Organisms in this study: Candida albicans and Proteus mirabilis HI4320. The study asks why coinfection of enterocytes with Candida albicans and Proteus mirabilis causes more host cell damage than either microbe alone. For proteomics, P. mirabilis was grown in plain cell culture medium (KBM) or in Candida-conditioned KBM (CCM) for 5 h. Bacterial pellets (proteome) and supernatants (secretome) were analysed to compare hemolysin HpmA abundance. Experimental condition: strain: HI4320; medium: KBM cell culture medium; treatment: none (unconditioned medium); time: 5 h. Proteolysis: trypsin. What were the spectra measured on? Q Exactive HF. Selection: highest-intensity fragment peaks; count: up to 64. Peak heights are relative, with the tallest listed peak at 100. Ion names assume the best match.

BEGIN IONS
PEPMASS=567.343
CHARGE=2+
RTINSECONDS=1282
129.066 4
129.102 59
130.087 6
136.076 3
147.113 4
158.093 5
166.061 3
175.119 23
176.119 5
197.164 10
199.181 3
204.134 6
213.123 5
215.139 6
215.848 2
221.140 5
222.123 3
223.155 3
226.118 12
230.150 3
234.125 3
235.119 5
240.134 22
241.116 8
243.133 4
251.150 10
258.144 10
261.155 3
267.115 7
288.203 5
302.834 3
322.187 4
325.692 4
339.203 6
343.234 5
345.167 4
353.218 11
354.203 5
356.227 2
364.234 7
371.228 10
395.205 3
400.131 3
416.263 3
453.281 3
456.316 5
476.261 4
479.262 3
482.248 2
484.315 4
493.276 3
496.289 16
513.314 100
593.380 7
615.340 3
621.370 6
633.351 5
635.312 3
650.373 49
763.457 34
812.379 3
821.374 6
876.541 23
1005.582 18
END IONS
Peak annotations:
y1-NH3	158.093
y1	175.119
int. EI-CO	215.139
int. LH-CO	223.155
int. PQ	226.118
a2	230.150
int. HP	235.119
b2-H2O	240.134
b2-NH3	241.116
int. EI	243.133
int. LH	251.150
b2	258.144
y2	288.203
y5²⁺	325.692
int. PQL	339.203
a3	343.234
b3-H2O	353.218
b3-NH3	354.203
int. ILH	364.234
b3	371.228
y3	416.263
a4	456.316
int. LHPQ	476.261
b4	484.315
int. EILH	493.276
y4-NH3	496.289
y4	513.314
a5	593.380
b5	621.370
y5-NH3	633.351
y5	650.373
y6	763.457
y7	876.541
y8	1005.582
Assignment: KEILHPQLR [99%]
PTMs: none; Monoisotopic mass: 1132.6717 Da; Backbone bonds with an ion: 8 of 8; Organism: Proteus mirabilis